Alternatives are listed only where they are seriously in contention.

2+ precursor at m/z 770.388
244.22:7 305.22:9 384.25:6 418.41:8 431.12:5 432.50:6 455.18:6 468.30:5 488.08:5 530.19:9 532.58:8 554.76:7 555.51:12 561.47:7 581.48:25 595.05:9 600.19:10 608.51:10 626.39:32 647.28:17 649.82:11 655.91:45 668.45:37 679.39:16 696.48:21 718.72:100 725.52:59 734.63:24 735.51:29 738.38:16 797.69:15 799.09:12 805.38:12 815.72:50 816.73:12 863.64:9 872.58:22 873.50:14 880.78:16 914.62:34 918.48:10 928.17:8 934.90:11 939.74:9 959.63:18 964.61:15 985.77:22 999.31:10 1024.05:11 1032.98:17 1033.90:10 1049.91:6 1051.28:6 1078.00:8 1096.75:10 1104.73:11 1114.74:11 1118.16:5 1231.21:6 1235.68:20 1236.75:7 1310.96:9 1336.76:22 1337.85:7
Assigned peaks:
y3	305.22
y4	418.41
y5	581.48
y6	668.45
y7	815.72
y8	914.62
y9	985.77
y10	1114.74
y12	1310.96
y12++	655.91
b5	555.51
b6	626.39
b7	725.52
b8	872.58
b9	959.63
b11	1235.68
b12	1336.76
y10-H2O	1096.75
b6-H2O	608.51
b10-H2O	1104.73
y7 isotope	816.73
b8 isotope	873.50
b11 isotope	1236.75
b12 isotope	1337.85
Putative peptide: [Formyl]-NSPVEAVFSYLTGK
Certainty: good, 85%
Modifications: formylation on the N-terminus; Molecular formula: C70H106N16O23; Monoisotopic mass: 1538.7617 Da; Matched intensity: 49%; Bond coverage: 10 of 13; Protein match: Nuclear pore complex protein Nup98-Nup96 (NUP98, P52948); Residues: 1328-1341; Protein's organism: Homo sapiens; Order taken from the database: N1-S2, P3-V4, G13-K14

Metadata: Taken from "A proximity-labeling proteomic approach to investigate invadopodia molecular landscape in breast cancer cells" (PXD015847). The sample originates from Homo sapiens. Protease used: trypsin. Instrument of acquisition: LTQ Orbitrap Velos. Fragment masses are of low resolution, good to about 0.5 m/z.